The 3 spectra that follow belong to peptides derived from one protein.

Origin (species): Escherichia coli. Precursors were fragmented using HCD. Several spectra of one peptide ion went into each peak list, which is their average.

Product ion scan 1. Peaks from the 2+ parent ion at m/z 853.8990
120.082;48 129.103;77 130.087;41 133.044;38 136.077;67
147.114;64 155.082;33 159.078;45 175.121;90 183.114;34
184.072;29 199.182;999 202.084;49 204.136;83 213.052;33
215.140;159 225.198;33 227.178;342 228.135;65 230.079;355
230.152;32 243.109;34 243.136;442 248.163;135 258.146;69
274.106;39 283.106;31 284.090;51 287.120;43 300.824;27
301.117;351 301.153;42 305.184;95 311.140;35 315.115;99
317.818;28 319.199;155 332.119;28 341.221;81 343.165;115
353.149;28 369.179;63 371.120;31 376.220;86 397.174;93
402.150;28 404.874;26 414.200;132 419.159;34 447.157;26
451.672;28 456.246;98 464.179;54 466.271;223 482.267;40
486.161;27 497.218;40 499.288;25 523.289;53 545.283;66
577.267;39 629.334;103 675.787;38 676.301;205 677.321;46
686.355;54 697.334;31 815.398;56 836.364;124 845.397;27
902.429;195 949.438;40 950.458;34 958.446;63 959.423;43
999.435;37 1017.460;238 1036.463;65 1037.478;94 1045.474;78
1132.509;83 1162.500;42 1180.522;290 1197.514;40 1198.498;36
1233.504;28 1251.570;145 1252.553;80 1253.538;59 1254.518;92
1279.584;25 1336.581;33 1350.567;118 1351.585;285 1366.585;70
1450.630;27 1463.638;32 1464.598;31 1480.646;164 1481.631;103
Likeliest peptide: LINDAYDSE[+57.0215]YFATK [98%]
What each peak is: immonium F (120.082) | y1-H2O (129.103) | y1-NH3 (130.087) | immonium Y (136.077) | y1 (147.114) | a2 (199.182) | internal ND-CO (202.084) | b2 (227.178) | internal IN (228.135) | internal ND (230.079) | y2-H2O (230.152) | y2 (248.163) | internal SE[+57.0215] (274.106) | internal NDA (301.117) | internal YF (311.140) | y3 (319.199) | b3 (341.221) | internal IND (343.165) | internal INDA (414.200) | b4 (456.246) | internal NDAY (464.179) | y4 (466.271) | y5 (629.334) | y6 (815.398) | parent-NH3++ (845.397) | y7 (902.429) | y8-H2O (999.435) | y8 (1017.460) | y9-H2O (1162.500) | y9 (1180.522) | y10 (1251.570) | y10 isotope (1252.553) | y10 2nd isotope (1253.538) | y11 (1366.585) | y12 (1480.646) | y12 isotope (1481.631)

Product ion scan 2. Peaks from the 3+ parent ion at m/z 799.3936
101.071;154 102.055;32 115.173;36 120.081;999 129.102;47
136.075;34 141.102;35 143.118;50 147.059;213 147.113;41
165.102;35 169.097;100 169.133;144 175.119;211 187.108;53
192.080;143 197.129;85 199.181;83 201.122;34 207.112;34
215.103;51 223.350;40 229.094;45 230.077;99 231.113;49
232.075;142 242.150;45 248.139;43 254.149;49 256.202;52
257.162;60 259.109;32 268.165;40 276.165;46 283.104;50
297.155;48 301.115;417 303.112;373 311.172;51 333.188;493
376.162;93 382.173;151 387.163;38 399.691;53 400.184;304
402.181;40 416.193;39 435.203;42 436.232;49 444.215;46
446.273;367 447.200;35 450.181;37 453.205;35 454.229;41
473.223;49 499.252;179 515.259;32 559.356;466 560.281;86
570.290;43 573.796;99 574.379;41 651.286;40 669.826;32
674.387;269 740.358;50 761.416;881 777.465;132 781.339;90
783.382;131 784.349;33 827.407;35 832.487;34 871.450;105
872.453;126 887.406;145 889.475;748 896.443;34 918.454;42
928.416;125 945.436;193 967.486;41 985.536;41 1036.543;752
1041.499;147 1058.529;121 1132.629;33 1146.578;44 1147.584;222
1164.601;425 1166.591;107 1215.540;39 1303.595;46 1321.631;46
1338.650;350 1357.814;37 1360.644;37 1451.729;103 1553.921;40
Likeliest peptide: VDGGAVANNFLM[+43.0058]QFQSDILGTR [99%]
What each peak is: immonium Q (101.071) | immonium F (120.081) | y1 (175.119) | a2 (187.108) | b2 (215.103) | internal NN (229.094) | internal DGG (230.077) | internal AVA (242.150) | y2 (276.165) | internal DGGA (301.115) | internal M[+43.0058]Q (303.112) | y3 (333.188) | internal NNF (376.162) | b5-H2O (382.173) | b5 (400.184) | internal LM[+43.0058]Q (416.193) | internal FLM[+43.0058] (435.203) | y8-H2O++ (436.232) | internal QSDI (444.215) | y4 (446.273) | internal ANNF (447.200) | internal M[+43.0058]QF (450.181) | b6 (499.252) | y5 (559.356) | b7 (570.290) | y10-H2O++ (573.796) | y11++ (669.826) | y6 (674.387) | y7 (761.416) | y8-NH3 (872.453) | y8 (889.475) | b10-NH3 (928.416) | b10 (945.436) | y9 (1036.543) | b11-NH3 (1041.499) | b11 (1058.529) | y10-NH3 (1147.584) | y10 (1164.601) | b12-NH3 (1215.540) | y11-NH3 (1321.631) | y11 (1338.650) | b13 (1360.644) | y12 (1451.729)

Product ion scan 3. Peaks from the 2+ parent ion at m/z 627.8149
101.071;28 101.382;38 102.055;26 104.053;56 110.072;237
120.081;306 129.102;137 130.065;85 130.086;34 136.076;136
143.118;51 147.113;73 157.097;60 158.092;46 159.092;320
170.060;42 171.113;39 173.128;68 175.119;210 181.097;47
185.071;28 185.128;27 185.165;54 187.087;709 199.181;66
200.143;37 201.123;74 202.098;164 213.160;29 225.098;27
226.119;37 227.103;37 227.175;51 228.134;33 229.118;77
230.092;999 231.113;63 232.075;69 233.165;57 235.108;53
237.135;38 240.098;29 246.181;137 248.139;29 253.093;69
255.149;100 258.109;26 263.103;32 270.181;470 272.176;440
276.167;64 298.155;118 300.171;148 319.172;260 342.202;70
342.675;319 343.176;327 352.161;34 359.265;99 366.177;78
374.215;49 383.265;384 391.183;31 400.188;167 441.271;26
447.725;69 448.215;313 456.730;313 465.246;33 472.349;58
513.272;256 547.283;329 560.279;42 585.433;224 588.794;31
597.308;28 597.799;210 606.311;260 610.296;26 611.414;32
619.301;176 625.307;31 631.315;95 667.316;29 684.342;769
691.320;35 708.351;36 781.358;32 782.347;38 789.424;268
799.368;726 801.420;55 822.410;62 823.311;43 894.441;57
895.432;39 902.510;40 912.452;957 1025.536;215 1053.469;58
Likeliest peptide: [+43.0058]-WILDHVEGSR [99%]
What each peak is: immonium E (102.055) | immonium H (110.072) | y1-NH3 (158.092) | immonium W (159.092) | y1 (175.119) | internal IL-CO (199.181) | internal LD-CO (201.123) | a1 (202.098) | internal DH-CO (225.098) | internal IL (227.175) | internal LD (229.118) | b1 (230.092) | internal HV (237.135) | internal DH (253.093) | y3 (319.172) | internal ILD (342.202) | y6++ (342.675) | b2 (343.176) | internal DHV (352.161) | internal LDH (366.177) | y7-H2O++ (391.183) | y7++ (400.188) | y8-H2O++ (447.725) | y4 (448.215) | y8++ (456.730) | internal LDHV (465.246) | y9++ (513.272) | y5 (547.283) | parent-NH3++ (619.301) | y6-NH3 (667.316) | y6 (684.342) | b5 (708.351) | y7-H2O (781.358) | y7-NH3 (782.347) | y7 (799.368) | y8-H2O (894.441) | y8-NH3 (895.432) | y8 (912.452) | y9 (1025.536)

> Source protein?
Glycerol kinase (glpK, P0A6F3).

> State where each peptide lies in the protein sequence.
WILDHVEGSR (144-153), LINDAYDSEYFATK (323-336), VDGGAVANNFLMQFQSDILGTR (409-430).

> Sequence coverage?
Of the 502 residues in the protein, the peptides cover 46, or 9%.